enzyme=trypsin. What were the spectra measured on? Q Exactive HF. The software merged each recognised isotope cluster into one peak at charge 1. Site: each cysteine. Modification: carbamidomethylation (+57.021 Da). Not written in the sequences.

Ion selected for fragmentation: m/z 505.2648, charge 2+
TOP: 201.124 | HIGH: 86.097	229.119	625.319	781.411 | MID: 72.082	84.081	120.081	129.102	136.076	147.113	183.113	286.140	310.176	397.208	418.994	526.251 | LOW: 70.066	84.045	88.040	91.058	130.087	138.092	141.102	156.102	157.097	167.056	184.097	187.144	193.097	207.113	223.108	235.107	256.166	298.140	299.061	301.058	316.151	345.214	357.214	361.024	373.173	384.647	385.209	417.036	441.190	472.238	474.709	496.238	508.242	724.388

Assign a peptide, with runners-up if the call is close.
DLGVVESYK (prob. 0.99)

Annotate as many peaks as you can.
y1 at 147.113, y2 at 310.176, y3 at 397.208, y4 at 526.251, y5 at 625.319, y6 at 724.388, y7 at 781.411, b2 at 229.119, b3 at 286.140, b4 at 385.209, y1-H2O at 129.102, y1-NH3 at 130.087, y4-H2O at 508.242, a1 at 88.040, a2 at 201.124, a4 at 357.214, internal-GV at 157.097, internal-GVV at 256.166, internal-VES-H2O at 298.140, internal-VES at 316.151, V immonium at 72.082, E-H2O immonium at 84.045, K-NH3 immonium at 84.081, L/I immonium at 86.097, Y immonium at 136.076

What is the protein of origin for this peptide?
CCT-beta (BJF96_g10268, A0A2J8BNP5), residues 489 to 497.

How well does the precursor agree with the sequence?
The expected m/z is 505.2637, making the error +2.2 ppm.